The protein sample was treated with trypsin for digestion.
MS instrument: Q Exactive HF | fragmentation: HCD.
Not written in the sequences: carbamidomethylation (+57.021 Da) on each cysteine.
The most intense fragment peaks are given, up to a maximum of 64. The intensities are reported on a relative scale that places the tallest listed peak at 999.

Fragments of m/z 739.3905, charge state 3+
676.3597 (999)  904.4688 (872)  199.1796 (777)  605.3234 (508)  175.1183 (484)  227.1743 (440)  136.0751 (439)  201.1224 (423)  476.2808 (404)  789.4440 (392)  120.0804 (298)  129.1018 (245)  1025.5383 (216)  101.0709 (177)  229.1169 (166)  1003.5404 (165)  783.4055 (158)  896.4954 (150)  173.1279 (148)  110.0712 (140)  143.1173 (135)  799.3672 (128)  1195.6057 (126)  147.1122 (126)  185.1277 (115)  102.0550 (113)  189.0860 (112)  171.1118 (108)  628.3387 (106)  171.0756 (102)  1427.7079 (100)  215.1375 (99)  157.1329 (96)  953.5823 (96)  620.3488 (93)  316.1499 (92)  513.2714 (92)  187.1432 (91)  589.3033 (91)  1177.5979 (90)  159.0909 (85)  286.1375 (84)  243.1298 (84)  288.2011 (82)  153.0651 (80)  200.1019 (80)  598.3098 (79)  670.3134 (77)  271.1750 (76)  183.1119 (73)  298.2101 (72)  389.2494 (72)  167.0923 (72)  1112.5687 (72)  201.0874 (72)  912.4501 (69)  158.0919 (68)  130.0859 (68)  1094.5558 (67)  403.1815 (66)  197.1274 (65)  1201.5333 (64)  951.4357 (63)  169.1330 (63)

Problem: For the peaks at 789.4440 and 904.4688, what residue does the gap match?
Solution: A residue mass of 115.0269, that of aspartate (D), matches the observed gap of 115.0248.

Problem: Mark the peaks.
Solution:
101.0709: Q immonium
102.0550: E immonium
110.0712: H immonium
136.0751: Y immonium
157.1329: internal LA-CO
158.0919: y(1)-NH3
171.0756: internal ST-H2O
173.1279: internal TV-CO
175.1183: y(1)
183.1119: internal TV-H2O
185.1277: internal LA
187.1432: internal TL-CO
189.0860: internal ST
197.1274: internal TL-H2O
199.1796: a(2)
200.1019: internal AQ
201.0874: internal AE
201.1224: internal TV
215.1375: internal TL
227.1743: b(2)
229.1169: internal DI
271.1750: y(2)-NH3
288.2011: y(2)
298.2101: b(3)
316.1499: internal TVD
389.2494: y(3)
403.1815: internal STVD
476.2808: y(4)
513.2714: b(9)(2+)
598.3098: b(11)-H2O(2+)
605.3234: y(5)
620.3488: b(6)
676.3597: y(6)
783.4055: b(7)
789.4440: y(7)
896.4954: b(8)
904.4688: y(8)
1003.5404: y(9)
1025.5383: b(9)
1094.5558: b(10)-H2O
1112.5687: b(10)
1195.6057: b(11)-H2O
1427.7079: b(13)

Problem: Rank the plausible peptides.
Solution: LLAQGHYLESTVDIAESTLR
Est. probability: 99%